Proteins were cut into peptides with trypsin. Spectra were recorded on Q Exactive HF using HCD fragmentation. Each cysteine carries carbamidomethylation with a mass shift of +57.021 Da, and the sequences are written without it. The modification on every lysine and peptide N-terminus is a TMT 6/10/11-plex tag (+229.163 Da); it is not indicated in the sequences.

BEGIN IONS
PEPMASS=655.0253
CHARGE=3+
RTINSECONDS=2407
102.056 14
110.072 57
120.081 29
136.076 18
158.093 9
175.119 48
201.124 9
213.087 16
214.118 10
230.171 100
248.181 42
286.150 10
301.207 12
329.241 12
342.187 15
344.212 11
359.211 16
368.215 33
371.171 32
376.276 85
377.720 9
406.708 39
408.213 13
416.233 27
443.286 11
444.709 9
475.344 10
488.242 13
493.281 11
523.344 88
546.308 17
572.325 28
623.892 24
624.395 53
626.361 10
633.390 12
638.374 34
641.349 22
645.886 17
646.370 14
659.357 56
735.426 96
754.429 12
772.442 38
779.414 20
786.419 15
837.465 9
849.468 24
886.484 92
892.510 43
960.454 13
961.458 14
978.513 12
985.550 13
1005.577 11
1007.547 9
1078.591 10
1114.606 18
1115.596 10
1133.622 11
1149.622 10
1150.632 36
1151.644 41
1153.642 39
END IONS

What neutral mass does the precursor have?
1962.054 Da, the result of (m/z minus 1.00728) times 3.

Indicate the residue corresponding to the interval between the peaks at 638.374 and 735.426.
The peaks are 97.052 apart, matching proline (P) with residue mass 97.053.

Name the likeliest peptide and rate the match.
1. NVESINVENPDFK (0.99)

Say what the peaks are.
102.06 [imm E] | 120.08 [imm F] | 201.12 [int. SI] | 213.09 [int. PD] | 214.12 [int. NV] | 230.17 [cleaved tag] | 344.21 [b1] | 359.21 [y4-H2O^2] | 368.22 [y4^2] | 376.28 [y1] | 416.23 [y5-H2O^2] | 443.29 [b2] | 523.34 [y2] | 572.33 [b3] | 638.37 [y3] | 641.35 [b4-H2O] | 659.36 [b4] | 735.43 [y4] | 754.43 [b5-H2O] | 772.44 [b5] | 849.47 [y5] | 886.48 [b6] | 978.51 [y6] | 985.55 [b7] | 1114.61 [b8]

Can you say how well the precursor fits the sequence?
The m/z should be 655.0227 in theory, so the error is +3.9 ppm.

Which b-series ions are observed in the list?
b1, b2, b3, b4, b5, b6, b7 and b8.

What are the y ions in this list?
y1, y2, y3, y4, y5 and y6.